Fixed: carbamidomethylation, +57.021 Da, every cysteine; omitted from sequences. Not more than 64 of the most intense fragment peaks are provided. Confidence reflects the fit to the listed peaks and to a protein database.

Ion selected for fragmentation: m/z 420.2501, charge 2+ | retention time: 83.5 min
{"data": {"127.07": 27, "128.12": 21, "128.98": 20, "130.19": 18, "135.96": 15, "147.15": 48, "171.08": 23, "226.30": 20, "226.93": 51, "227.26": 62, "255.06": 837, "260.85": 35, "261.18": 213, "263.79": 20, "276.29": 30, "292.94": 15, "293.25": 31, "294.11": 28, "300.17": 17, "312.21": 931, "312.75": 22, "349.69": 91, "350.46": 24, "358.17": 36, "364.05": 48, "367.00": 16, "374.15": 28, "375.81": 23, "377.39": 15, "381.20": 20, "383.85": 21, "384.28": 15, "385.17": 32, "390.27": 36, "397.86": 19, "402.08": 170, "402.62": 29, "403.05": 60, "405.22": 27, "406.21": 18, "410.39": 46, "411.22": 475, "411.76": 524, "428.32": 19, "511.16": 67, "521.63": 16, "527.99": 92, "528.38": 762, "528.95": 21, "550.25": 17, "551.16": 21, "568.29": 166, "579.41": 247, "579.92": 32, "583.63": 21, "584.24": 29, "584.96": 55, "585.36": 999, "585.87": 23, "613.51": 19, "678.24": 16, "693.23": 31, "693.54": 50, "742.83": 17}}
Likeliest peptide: [+27.9949]-LLGPGLNK
Confidence in the match: 90%
Elemental formula: C38H66N10O11; Calculated monoisotopic mass: 838.4913 Da; Precursor error: -6.7 ppm; Matched intensity: 70%; Bonds covered: 5 of 7; Stretches of unproven order: P4-L6
Fragment assignments:
- y6, 585.36
- b3, 312.21
- b2, 255.06
- y5, 528.38
- precursor-H2O^2+, 411.22
- b6, 579.41
- y2, 261.18
- y6-NH3, 568.29
- y7^2+, 349.69
- a2, 227.26
- b7, 693.54
- y1, 147.15

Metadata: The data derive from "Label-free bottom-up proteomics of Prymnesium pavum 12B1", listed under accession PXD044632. Sample from Prymnesium parvum. For digestion, trypsin was used. The mass spectrometer used was Orbitrap Fusion, with CID as the fragmentation method. Fragment masses are of low resolution, good to about 0.5 m/z.